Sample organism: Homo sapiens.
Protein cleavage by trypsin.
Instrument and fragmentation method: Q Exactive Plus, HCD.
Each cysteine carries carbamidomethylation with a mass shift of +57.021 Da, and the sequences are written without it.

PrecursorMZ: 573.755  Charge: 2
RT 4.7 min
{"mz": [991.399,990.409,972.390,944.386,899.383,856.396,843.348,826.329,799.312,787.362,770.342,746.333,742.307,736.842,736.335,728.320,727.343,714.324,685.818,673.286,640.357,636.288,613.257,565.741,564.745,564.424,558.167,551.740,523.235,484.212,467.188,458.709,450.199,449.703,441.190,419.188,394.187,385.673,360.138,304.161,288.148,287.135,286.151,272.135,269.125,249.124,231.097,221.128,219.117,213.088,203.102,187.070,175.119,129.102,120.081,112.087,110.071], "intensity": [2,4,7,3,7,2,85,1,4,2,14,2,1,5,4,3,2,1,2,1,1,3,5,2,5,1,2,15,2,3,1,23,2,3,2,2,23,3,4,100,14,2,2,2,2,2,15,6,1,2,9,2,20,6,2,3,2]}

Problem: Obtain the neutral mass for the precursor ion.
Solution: Neutral mass = 2 × (m/z − 1.00728) = 1145.495 Da.

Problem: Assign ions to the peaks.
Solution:
175.119,y1 +R
304.161,y2 +E
419.188,y3 +D
288.148,y4(2+) +R
787.362,y6 +PD
394.187,y6(2+)
458.709,y7(2+) +E
523.235,y8(2+) +E
231.097,b2 +TE
360.138,b3 +E
728.320,b6 +PDR
843.348,b7 +D
972.390,b8 +E
286.151,y2-H2O
287.135,y2-NH3
673.286,y5-NH3
770.342,y6-NH3
385.673,y6-NH3(2+)
899.383,y7-NH3
449.703,y7-H2O(2+)
450.199,y7-NH3(2+)
213.088,b2-H2O
203.102,a2
564.745,parent-H2O(2+)
272.135,internal-DR
484.212,internal-PDRD
613.257,internal-PDRDE
112.087,Imm-R-NH3

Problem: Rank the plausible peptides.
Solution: TEEPDRDER
Match confidence: 99%

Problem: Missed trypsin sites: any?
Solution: Yes; the enzyme missed 1, after R6.

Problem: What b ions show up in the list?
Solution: b2, b3, b6, b7 and b8.